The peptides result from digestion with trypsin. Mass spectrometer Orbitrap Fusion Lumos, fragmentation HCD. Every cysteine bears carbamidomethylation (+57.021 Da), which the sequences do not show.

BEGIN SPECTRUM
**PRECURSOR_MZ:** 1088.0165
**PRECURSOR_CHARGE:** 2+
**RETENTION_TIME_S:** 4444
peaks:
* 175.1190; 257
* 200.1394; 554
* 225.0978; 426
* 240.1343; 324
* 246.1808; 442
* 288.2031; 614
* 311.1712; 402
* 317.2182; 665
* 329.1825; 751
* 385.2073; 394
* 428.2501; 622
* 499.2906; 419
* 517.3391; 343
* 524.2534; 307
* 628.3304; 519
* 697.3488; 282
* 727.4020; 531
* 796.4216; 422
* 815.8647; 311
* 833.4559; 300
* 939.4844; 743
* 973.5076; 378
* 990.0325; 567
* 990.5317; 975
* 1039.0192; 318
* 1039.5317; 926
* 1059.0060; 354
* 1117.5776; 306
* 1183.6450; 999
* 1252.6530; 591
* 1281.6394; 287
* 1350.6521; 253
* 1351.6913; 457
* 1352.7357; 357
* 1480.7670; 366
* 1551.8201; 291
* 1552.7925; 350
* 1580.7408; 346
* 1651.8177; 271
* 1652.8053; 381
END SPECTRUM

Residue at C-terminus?
Lysine (K).

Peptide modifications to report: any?
Yes, specifically phosphorylation on S8 and phosphorylation on S11.

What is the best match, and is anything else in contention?
AKEVAEVS[+79.9663]PLS[+79.9663]AANMSIAVK
Match probability: 99%
Alternative assignments: none found

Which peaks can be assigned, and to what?
246.1808 y2 | 317.2182 y3 | 517.3391 y5 | 833.4559 y8 | 1281.6394 y12 | 200.1394 b2 | 329.1825 b3 | 428.2501 b4 | 499.2906 b5 | 628.3304 b6 | 727.4020 b7 | 973.5076 y10-H3PO4 | 1183.6450 y12-H3PO4 | 1350.6521 y13-H3PO4 | 311.1712 b3-H2O | 796.4216 b8-H3PO4 | 1039.0192 p-H3PO4^2

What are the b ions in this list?
b2, b3, b4, b5, b6 and b7.

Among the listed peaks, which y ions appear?
y2, y3, y5, y8 and y12.